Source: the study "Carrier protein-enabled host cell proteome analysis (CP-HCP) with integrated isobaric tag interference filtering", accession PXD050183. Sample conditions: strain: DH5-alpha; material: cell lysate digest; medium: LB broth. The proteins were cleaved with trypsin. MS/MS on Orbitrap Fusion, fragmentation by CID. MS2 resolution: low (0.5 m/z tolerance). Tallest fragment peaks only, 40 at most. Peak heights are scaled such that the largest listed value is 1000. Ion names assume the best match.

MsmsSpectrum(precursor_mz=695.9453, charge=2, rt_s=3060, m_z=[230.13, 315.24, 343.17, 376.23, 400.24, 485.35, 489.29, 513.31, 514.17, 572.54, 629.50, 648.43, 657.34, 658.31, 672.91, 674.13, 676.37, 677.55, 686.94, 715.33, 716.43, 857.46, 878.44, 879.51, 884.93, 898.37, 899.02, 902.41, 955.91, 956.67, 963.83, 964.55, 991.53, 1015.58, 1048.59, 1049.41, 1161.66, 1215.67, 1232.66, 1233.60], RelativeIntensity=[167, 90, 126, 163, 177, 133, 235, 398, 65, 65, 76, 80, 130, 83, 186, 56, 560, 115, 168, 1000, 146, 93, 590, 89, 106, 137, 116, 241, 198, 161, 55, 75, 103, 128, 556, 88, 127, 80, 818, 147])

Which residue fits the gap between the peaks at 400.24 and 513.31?
The peaks are 113.07 apart, matching leucine or isoleucine (L/I) with residue mass 113.08.

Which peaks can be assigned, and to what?
376.23 y1 +K[TMT6plex], 489.29 y2 +I, 715.33 y4 +PE, 878.44 y5 +Y, 991.53 y6 +I, 1048.59 y7 +G, 343.17 b1 +[TMT6plex]-I, 400.24 b2 +G, 513.31 b3 +I, 676.37 b4 +Y, 902.41 b6 +PE, 1015.58 b7 +I, 315.24 a1, 485.35 a3, 648.43 a4, 686.94 precursor-H2O++, 514.17 b3 iso1, 677.55 b4 iso1, 716.43 y4 iso1, 879.51 y5 iso1, 1049.41 y7 iso1

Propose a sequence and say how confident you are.
[TMT6plex]-IGIYPEIK[TMT6plex] (confidence 99%)